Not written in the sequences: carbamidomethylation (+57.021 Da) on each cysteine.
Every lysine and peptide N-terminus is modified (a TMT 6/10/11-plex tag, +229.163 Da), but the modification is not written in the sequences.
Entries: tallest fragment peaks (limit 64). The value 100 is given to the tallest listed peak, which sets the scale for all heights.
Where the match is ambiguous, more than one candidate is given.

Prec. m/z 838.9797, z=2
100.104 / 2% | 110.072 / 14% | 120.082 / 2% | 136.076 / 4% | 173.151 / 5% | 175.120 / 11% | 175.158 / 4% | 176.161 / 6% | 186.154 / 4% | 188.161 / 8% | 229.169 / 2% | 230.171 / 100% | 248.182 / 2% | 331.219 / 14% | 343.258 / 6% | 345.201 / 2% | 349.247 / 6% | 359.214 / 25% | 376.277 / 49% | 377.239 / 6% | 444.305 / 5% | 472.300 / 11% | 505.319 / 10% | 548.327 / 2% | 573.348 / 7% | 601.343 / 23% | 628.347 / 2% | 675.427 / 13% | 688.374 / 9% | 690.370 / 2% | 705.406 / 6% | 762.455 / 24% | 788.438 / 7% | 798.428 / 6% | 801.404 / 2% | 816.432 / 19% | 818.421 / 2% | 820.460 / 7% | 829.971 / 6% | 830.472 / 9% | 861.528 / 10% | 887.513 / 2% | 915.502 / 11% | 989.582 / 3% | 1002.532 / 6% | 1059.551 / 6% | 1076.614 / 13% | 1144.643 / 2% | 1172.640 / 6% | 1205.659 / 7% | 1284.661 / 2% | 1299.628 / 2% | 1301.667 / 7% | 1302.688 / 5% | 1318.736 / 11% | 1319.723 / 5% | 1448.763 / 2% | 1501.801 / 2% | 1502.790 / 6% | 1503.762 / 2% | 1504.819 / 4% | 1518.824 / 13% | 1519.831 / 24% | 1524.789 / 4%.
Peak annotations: {"y1": 376.28, "y2": 505.32, "y4": 675.43, "y5": 762.46, "y6": 861.53, "y7": 989.58, "y8": 1076.61, "y9": 1205.66, "y10": 1318.74, "b1": 359.21, "b2": 472.30, "b3": 601.34, "b4": 688.37, "b5": 816.43, "b6": 915.50, "b7": 1002.53, "b8": 1059.55, "b9": 1172.64, "b10": 1301.67, "b5-H2O": 798.43, "b10-NH3": 1284.66, "a1": 331.22, "a2": 444.31, "a3": 573.35, "a5": 788.44, "a9": 1144.64, "precursor-H2O^2+": 829.97, "precursor-NH3^2+": 830.47, "cleaved tag": 230.17}
Best candidate: ELESQVSGLEK 99%
Mods: only the fixed ones | Calculated monoisotopic mass: 1675.9398 Da | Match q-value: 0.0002 | Protein match: Ribosome-binding protein 1 (RRBP1, Q9P2E9) | Species: Homo sapiens | Observed mass: 1675.945 Da | Residues whose order the peaks leave open: none

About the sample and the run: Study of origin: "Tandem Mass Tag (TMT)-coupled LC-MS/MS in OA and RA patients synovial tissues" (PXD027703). Sample: Homo sapiens. Sample details: run type: fraction series; material: synovial tissue; mixed groups: rheumatoid arthritis pools and osteoarthritis pools; extract: high pH reversed-phase peptide fraction. The sample was digested using trypsin. Instrument: Q Exactive; fragmentation: HCD.